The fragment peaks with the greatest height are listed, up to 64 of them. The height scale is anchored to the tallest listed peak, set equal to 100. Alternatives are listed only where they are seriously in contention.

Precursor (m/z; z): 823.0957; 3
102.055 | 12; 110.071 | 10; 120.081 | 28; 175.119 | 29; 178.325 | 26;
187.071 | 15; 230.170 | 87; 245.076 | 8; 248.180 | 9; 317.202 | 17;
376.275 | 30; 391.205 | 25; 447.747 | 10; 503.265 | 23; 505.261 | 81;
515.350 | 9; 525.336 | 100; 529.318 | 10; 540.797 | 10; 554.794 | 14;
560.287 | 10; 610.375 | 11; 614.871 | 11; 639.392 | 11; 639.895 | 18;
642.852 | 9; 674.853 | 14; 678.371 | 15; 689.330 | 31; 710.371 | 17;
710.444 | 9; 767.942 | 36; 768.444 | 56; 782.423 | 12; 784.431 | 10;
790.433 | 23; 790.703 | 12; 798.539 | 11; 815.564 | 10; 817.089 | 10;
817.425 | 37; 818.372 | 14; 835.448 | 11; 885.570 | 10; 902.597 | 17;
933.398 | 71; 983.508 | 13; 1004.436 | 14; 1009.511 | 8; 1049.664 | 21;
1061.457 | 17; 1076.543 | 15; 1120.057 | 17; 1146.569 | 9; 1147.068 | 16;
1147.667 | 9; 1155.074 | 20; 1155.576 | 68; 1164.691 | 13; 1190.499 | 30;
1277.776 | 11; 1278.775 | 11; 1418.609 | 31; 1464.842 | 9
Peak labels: y1+ = 175.12, y5+ = 815.56, y6+ = 902.60, y7+ = 1049.66, y7++ = 525.34, y8+ = 1164.69, y9+ = 1277.78, y9++ = 639.39, y12++ = 767.94, b1+ = 317.20, b3+ = 503.27, b4+ = 560.29, b5+ = 689.33, b6+ = 818.37, b7+ = 933.40, b8+ = 1004.44, b9+ = 1061.46, b10+ = 1190.50, b12+ = 1418.61, y2-NH3+ = 515.35, y5-NH3+ = 798.54, y6-NH3+ = 885.57, y8-NH3+ = 1147.67, precursor-H2O+++ = 817.09, precursor-NH3+++ = 817.43, internal-GE = 187.07, internal-ED = 245.08, E immonium = 102.06, F immonium = 120.08, cleaved tag = 230.17, y12++ isotope = 768.44, y9+ isotope = 1278.78
Candidate: (+229.16)-SGEGQ(+0.98)EDAGELDFSGLLK(+229.16)R, 99%
Molecular formula: C100[13C]8H173N25[15N]2O38
Mass error: +0.4 ppm
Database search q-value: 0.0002
Measured neutral mass: 2466.265 Da

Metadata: This one is from Mus musculus. The protein sample was treated with trypsin for digestion. The peptides were measured on Orbitrap Fusion Lumos.